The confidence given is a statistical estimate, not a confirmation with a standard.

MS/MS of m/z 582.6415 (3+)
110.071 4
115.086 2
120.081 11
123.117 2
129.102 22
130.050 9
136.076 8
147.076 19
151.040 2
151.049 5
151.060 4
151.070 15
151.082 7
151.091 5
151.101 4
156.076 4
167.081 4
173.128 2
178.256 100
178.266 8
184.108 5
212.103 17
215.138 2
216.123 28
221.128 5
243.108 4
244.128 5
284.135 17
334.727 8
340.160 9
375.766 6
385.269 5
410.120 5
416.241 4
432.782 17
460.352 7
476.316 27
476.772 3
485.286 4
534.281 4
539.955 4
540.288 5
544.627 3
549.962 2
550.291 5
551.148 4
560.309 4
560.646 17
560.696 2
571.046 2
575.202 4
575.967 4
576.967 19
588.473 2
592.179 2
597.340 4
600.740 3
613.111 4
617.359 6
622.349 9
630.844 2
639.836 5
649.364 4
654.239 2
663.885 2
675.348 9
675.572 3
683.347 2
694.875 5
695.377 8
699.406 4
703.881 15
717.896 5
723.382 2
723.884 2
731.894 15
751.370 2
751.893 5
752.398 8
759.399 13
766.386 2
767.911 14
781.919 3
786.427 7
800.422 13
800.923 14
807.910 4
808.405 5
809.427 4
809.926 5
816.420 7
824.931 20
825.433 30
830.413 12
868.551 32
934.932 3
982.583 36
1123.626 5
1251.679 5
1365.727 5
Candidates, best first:
1) PNQYYKIRSQAIHQ (confident)
Elemental formula: C78H120N24O22
Calculated mass: 1744.9009 Da
Precursor error: +1.0 ppm
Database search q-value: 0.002
Order not fixed by the main ion series: Y5-K6, I7-R8, S9-Q10
Peaks accounted for: 147.08 y1+ | 284.14 y2+ | 683.35 y6+ | 476.77 y8++ | 622.35 y10++ | 703.88 y11++ | 767.91 y12++ | 824.93 y13++ | 550.29 y13+++ | 212.10 b2+ | 340.16 b3+ | 639.84 b10++ | 675.35 b11++ | 731.89 b12++ | 800.42 b13++ | 130.05 y1-NH3+ | 694.88 y11-H2O++ | 759.40 y12-NH3++ | 816.42 y13-NH3++ | 723.38 b12-NH3++ | 184.11 a2+ | 576.97 parent-NH3+++ | 485.29 internal IRSQ | 110.07 imm H | 136.08 imm Y | 695.38 y11-H2O++ 13C | 723.88 b12-NH3++ 13C | 800.92 b13++ 13C | 825.43 y13++ 13C

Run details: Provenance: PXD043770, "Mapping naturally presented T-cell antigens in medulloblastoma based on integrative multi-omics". This one is from Homo sapiens. Conditions of this sample: material: brain tumor tissue; clinical group: medulloblastoma; extract: HLA class II immunoprecipitation (Tü39 and L243). The analysis was done without digesting the sample with a protease. Which instrument and fragmentation? Orbitrap Fusion Lumos and HCD.